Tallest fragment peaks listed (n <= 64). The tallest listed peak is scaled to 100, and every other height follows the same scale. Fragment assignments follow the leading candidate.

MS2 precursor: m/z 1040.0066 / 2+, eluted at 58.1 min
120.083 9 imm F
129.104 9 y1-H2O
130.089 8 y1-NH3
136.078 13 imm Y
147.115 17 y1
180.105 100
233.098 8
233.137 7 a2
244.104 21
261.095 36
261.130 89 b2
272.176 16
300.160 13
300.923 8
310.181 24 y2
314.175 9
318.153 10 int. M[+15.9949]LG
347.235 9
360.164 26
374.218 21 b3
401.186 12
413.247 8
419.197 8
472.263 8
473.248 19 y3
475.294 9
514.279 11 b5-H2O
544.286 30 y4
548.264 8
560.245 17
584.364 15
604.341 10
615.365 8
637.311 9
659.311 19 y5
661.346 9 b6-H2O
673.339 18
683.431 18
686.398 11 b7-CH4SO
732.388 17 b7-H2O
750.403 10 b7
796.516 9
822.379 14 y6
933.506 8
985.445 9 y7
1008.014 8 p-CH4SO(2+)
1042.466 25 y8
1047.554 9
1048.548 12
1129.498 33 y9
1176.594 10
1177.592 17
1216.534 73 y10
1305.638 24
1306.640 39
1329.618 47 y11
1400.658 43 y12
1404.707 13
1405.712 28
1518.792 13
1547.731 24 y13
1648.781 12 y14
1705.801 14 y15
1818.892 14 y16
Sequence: IM[+15.9949]LGTFALSSGYYDAYYK - 99%
Chemical formula: C98H139N19O29S | Theoretical neutral mass: 2077.9707 Da | Bond coverage: 16 of 17 | Taxon: Brochothrix thermosphacta | Stretches of unproven order: I1-M2
Likely interfering peptide: MEVAELVEENSELEQSLK [z=2] - b2 261.095, y3 347.235, b3 360.164, y4 475.294, b5 560.245, y5 604.341, y8 933.506, y9 1047.554, y10 1176.594, y11 1305.638, y12 1404.707

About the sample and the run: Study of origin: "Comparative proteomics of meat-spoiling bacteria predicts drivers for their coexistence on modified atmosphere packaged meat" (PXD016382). Conditions of this sample: material: bacterial cells; medium: meat simulation medium; time: exponential growth phase. Enzyme: trypsin. Spectra were recorded on Q Exactive HF-X using HCD fragmentation.